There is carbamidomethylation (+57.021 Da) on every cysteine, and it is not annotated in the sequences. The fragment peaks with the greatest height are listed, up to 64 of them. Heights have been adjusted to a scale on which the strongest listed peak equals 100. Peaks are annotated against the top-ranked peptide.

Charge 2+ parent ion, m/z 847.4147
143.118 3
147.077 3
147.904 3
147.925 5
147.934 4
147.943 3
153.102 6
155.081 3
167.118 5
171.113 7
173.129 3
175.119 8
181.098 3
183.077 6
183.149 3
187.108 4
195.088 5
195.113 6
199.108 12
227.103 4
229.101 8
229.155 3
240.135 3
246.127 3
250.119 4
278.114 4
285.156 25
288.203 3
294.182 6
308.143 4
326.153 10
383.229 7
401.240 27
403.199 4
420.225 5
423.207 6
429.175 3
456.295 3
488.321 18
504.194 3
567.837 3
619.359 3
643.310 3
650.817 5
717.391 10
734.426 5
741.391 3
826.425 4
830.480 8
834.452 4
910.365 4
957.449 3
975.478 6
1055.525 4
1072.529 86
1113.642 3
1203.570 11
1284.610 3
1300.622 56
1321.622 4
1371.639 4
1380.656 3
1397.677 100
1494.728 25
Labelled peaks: y1 at 175.119; y2 at 288.203; y4 at 488.321; y6 at 717.391; y8 at 975.478; y9 at 1072.529; y10 at 1203.570; y11 at 1300.622; y11²⁺ at 650.817; y12 at 1397.677; y13 at 1494.728; y12-NH3 at 1380.656; b2-NH3 at 183.077; internal PP-CO at 167.118; internal PP at 195.113; internal PE-CO at 199.108; internal PE at 227.103; internal PM at 229.101; internal PPM at 326.153; internal QPPP at 420.225; internal PPPM at 423.207
Call: AQPPPMPEENDSLIR
Estimated confidence: 99%
Chemical formula: C72H116N20O25S | Theoretical neutral mass: 1692.8141 Da | Share of listed intensity explained: 65% | Backbone bonds with an ion: 10 of 14 | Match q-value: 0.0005 | Neutral mass: 1692.815 Da | Order taken from the database: A1-Q2, N10-D11, S12-L13

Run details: Organism of origin: Caenorhabditis elegans. Experimental condition: strain: syp-4::ha(ie29); gfp::cosa-1(meIs8); genotype: HA-tagged SYP-4, GFP-tagged COSA-1; material: meiotic nuclei from germline; time: young adult (48 hours after L1); medium: peptone-enriched nematode growth medium with E. coli OP50; treatment: bait: anti-HA antibody (SYP-4::HA); extract: anti-HA immunoprecipitation, in-gel digestion. The proteins underwent chymotrypsin digestion.